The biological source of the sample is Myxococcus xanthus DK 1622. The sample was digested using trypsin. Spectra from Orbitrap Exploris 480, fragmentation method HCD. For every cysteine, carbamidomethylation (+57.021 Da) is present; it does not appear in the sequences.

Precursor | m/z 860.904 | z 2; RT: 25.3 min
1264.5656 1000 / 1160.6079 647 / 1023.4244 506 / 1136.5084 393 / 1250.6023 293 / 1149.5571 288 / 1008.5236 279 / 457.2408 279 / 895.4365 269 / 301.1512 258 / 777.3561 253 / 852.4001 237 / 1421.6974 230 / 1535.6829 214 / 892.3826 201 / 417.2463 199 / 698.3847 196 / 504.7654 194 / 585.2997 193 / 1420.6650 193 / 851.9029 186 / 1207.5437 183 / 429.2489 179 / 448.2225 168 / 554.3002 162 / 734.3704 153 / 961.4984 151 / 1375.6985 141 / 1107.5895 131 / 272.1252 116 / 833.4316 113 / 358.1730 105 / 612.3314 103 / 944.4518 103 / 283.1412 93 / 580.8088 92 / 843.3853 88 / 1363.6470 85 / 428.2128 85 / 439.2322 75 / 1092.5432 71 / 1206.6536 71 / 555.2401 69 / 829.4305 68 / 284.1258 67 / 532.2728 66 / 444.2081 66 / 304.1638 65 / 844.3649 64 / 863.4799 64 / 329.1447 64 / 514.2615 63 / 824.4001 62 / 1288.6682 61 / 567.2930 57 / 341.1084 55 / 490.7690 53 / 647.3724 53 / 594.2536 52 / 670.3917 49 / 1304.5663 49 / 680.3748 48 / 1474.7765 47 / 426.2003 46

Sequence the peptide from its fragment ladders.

A precursor at m/z 860.904 with charge 2+ means a neutral mass of 1719.793 Da.

Starting from water plus a proton (19.018), the y series reads from the C-terminus:
y2 304.1638: +285.1460 = maybe E + R, or V + W; order not shown
y3 417.2463: +113.0825 = L/I
y4 532.2728: +115.0265 = D
y6 777.3561: +245.0833 = maybe M + N; order not shown
y7 892.3826: +115.0265 = D
y8 1023.4244: +131.0418 = M
y9 1136.5084: +113.0840 = L/I
y10 1207.5437: +71.0353 = A
y11 1264.5656: +57.0219 = G
y12 1363.6470: +99.0814 = V
y13 1420.6650: +57.0180 = G
y14 1535.6829: +115.0179 = D
The last y ion falls 185.12 short of MH+, which corresponds to maybe G + K; order not shown

b-ion ladder, read starting at the N-terminus, from a single proton (1.007):
b? 301.1512: +300.1439 = residues not identified by this step
b? 358.1730: +57.0218 = G
b? 457.2408: +99.0678 = V
b? 514.2615: +57.0207 = G
b? 585.2997: +71.0382 = A
b? 698.3847: +113.0850 = L/I
b? 829.4305: +131.0458 = M
b? 944.4518: +115.0213 = D
b? 1304.5663: +360.1145 = residues not identified by this step
Whole peptide (MH+, less water) minus the last b ion: 398.22 = residues not identified by this step

From these steps alone: [185.12]DGVGALMD[245.0833]DL[285.1460]. Mass does not tell L from I, so L stands for either.

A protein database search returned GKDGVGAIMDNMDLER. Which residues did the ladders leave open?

185.12: GK, 185.116 by calculation
245.0833: NM, 245.083 by calculation
285.1460: ER, 285.144 by calculation
Whole peptide: calculated 1719.792 Da, measured 1719.793.

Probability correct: 0.99
Assignments:
m/z 1264.5656: y11+
m/z 1023.4244: y8+
m/z 1136.5084: y9+
m/z 457.2408: b5+
m/z 301.1512: b3+
m/z 777.3561: y6+
m/z 852.4001: precursor-H2O++ 13C
m/z 1535.6829: y14+
m/z 892.3826: y7+
m/z 417.2463: y3+
m/z 698.3847: b8+
m/z 585.2997: b7+
m/z 1420.6650: y13+
m/z 851.9029: precursor-H2O++
m/z 1207.5437: y10+
m/z 429.2489: a5+
m/z 272.1252: internal DGV
m/z 358.1730: b4+
m/z 944.4518: b10+
m/z 283.1412: b3-H2O+
m/z 1363.6470: y12+
m/z 439.2322: b5-H2O+
m/z 829.4305: b9+
m/z 284.1258: b3-NH3+
m/z 532.2728: y4+
m/z 304.1638: y2+
m/z 329.1447: internal DGVG
m/z 514.2615: b6+
m/z 567.2930: b7-H2O+
m/z 670.3917: a8+
m/z 1304.5663: b13+
m/z 680.3748: b8-H2O+